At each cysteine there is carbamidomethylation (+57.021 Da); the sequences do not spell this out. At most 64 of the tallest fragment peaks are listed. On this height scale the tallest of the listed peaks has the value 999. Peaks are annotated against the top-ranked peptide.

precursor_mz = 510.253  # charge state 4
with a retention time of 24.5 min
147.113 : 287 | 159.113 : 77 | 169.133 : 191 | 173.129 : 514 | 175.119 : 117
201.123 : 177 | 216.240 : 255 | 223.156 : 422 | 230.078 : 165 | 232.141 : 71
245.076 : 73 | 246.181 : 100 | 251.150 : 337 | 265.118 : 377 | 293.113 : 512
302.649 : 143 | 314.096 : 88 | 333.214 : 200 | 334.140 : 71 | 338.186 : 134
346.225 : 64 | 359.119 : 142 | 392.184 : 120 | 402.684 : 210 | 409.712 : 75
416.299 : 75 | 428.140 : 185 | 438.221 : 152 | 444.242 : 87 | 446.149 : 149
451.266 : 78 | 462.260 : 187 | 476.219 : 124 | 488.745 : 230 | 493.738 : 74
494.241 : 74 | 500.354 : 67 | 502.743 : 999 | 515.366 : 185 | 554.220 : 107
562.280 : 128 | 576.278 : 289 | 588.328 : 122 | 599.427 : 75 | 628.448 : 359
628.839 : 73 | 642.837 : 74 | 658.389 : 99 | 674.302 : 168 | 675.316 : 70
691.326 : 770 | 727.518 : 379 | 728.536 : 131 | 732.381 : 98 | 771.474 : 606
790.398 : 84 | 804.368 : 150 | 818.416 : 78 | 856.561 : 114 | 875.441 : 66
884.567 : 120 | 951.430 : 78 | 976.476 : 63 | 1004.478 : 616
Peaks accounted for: [(147.113, "y1 +K"), (246.181, "y2 +V"), (333.214, "y3 +S"), (462.260, "y4 +E"), (691.326, "y6 +ND"), (790.398, "y7 +V"), (675.316, "y12²⁺"), (201.123, "b2 +TV"), (338.186, "b3 +H"), (451.266, "b4 +I"), (588.328, "b5 +H"), (818.416, "b7 +TE"), (409.712, "b7²⁺"), (875.441, "b8 +G"), (438.221, "b8²⁺"), (1004.478, "b9 +E"), (502.743, "b9²⁺"), (576.278, "b10²⁺ +F"), (444.242, "y4-H2O"), (674.302, "y6-NH3"), (493.738, "b9-H2O²⁺"), (173.129, "a2"), (223.156, "internal-HI-CO"), (230.078, "internal-ND"), (245.076, "internal-DE"), (251.150, "internal-HI"), (334.140, "internal-GEF"), (359.119, "internal-NDE"), (446.149, "internal-NDES"), (494.241, "b9-H2O²⁺+i")]
Peptide candidates: {"TVHIHTEGEFPVNDESVK": "99%"}
Calculated monoisotopic mass: 2036.9803 Da
Cleavages seen: 15 of 17
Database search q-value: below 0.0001
Source protein: Acetyl coenzyme A hydrolase transferase (EmuJ_001087900, A0A068YM40)
Protein's organism: Echinococcus multilocularis
Order taken from the database: T1-V2, N13-D14

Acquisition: The sample derives from Echinococcus multilocularis. The peptides come from proteins digested with trypsin. Fragmentation mode: HCD.